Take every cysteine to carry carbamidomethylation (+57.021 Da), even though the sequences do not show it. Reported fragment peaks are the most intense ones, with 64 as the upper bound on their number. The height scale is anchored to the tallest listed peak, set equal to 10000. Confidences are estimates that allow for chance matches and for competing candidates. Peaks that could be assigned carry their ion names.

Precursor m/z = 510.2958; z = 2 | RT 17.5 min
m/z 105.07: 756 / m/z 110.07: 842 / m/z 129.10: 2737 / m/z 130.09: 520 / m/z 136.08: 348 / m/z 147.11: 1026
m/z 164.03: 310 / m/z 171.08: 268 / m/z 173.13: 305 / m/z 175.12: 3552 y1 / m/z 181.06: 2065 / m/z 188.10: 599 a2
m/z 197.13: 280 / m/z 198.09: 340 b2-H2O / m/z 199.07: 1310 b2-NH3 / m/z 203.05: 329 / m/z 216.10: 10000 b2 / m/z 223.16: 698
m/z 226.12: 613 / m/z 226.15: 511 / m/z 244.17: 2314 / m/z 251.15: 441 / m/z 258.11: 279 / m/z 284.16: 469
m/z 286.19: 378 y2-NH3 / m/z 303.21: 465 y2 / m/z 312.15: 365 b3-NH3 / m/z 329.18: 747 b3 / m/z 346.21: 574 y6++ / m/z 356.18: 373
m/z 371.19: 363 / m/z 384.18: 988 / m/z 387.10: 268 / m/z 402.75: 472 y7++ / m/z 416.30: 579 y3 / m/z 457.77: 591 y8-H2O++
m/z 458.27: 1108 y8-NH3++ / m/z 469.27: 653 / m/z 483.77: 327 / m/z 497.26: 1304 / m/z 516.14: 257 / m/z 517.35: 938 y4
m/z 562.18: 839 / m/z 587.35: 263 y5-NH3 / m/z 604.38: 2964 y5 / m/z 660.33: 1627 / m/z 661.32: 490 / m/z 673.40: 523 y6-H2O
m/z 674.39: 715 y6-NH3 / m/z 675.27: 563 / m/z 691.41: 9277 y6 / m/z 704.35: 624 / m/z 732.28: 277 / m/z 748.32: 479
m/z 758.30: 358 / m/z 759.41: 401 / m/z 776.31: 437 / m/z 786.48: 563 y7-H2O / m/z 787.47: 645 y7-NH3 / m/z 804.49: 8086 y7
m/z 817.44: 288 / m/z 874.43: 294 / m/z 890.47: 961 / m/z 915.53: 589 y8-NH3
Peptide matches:
* SQLSSTLKR [99%]
Formula: C42H78N14O15
Share of listed intensity explained: 63%
Precursor neutral mass: 1018.577 Da
Order not fixed by the main ion series: S1-Q2

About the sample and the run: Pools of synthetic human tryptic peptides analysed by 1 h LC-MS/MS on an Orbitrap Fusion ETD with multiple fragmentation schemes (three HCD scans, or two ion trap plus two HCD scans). Recorded for this sample: run type: standard. Spectra were acquired by HCD fragmentation. The peptides are synthetic standards.